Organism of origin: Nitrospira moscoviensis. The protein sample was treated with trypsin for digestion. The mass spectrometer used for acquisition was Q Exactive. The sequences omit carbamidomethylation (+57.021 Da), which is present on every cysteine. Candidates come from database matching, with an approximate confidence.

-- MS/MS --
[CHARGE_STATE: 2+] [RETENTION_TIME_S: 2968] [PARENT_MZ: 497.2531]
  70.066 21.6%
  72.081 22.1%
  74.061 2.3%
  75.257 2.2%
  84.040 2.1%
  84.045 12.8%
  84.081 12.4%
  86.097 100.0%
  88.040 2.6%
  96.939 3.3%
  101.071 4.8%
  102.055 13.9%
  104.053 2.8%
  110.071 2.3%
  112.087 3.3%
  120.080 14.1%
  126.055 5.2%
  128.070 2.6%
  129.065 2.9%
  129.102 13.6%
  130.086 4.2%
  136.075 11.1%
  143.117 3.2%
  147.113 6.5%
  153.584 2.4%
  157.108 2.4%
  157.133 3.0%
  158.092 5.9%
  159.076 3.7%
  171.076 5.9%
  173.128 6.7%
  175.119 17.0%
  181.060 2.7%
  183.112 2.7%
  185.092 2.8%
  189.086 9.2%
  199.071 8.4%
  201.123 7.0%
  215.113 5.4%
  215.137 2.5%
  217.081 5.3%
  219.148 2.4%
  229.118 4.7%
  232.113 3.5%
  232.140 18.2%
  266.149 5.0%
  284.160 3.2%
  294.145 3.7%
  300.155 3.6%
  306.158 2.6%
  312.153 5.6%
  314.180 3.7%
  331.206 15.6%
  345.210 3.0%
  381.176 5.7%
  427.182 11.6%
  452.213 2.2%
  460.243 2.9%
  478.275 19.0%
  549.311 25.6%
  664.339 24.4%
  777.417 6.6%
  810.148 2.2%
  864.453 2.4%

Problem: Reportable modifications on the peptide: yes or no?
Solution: None.

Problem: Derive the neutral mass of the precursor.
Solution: Take the m/z, subtract 1.00728, multiply what remains by 2, and you get 992.492 Da.

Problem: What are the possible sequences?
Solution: ESLDAFVGR (high, 99%)

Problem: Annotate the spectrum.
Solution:
* 86.10 = immonium L/I
* 549.31 = y(5)
* 664.34 = y(6)
* 72.08 = immonium V
* 478.28 = y(4)
* 232.14 = y(2)
* 175.12 = y(1)
* 331.21 = y(3)
* 120.08 = immonium F
* 102.06 = a(1)
* 84.05 = immonium E-H2O
* 427.18 = b(4)-H2O
* 189.09 = a(2)
* 199.07 = b(2)-H2O
* 201.12 = internal SL
* 173.13 = internal SL-CO
* 777.42 = y(7)
* 158.09 = y(1)-NH3
* 312.15 = b(3)-H2O
* 215.11 = y(2)-NH3
* 217.08 = b(2)
* 229.12 = internal LD
* 314.18 = y(3)-NH3
* 300.16 = internal LDA
* 112.09 = immonium R-NH3
* 183.11 = internal SL-H2O
* 88.04 = immonium D
* 864.45 = y(8)
* 157.11 = y(1)-H2O

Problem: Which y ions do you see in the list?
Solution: y1, y2, y3, y4, y5, y6, y7 and y8.

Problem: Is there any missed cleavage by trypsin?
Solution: None were missed.